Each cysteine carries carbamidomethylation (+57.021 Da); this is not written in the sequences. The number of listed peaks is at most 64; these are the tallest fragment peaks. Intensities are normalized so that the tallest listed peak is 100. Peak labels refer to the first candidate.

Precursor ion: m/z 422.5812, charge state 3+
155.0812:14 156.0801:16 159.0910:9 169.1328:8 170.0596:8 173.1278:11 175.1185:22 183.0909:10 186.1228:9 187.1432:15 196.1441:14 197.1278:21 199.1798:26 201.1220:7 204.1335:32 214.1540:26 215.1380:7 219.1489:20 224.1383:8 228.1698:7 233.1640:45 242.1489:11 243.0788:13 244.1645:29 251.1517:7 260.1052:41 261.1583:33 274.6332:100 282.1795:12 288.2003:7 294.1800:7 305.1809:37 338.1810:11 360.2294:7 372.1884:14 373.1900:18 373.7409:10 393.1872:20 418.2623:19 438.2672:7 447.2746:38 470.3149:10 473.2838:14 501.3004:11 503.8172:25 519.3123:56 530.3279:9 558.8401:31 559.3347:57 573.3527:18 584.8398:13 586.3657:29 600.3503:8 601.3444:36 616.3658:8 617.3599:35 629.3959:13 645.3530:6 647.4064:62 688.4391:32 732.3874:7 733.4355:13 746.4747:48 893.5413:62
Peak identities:
* 204.1335 = y2 +GK
* 305.1809 = y3 +T
* 418.2623 = y4 +L
* 519.3123 = y5 +T
* 647.4064 = y6 +K
* 746.4747 = y7 +V
* 373.7409 = y7^2+
* 893.5413 = y8 +F
* 447.2746 = y8^2+
* 503.8172 = y9^2+ +I
* 260.1052 = b2 +MQ
* 373.1900 = b3 +I
* 186.1228 = y2-18
* 201.1220 = y4-17^2+
* 501.3004 = y5-18
* 251.1517 = y5-18^2+
* 629.3959 = y6-18
* 438.2672 = y8-18^2+
* 558.8401 = y10-18^2+
* 559.3347 = y10-17^2+
* 243.0788 = b2-17
* 187.1432 = int TL-28
* 197.1278 = int TL-18
* 214.1540 = int QI-28
* 215.1380 = int TL
* 228.1698 = int VK
* 233.1640 = int IF-28
* 242.1489 = int QI
* 261.1583 = int IF
* 360.2294 = int IFV
Possible peptides: {"MQIFVKTLTGK": 0.50, "MQIFVKTITGK": 0.50}
The I/L forms fit the peaks equally well.

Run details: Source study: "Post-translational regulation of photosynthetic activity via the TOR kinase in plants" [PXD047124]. Taxon: Nicotiana benthamiana. Sample conditions: material: leaf; treatment: vehicle (DMSO). Digestion protease: trypsin. MS2 spectra: HCD, acquired on Q Exactive.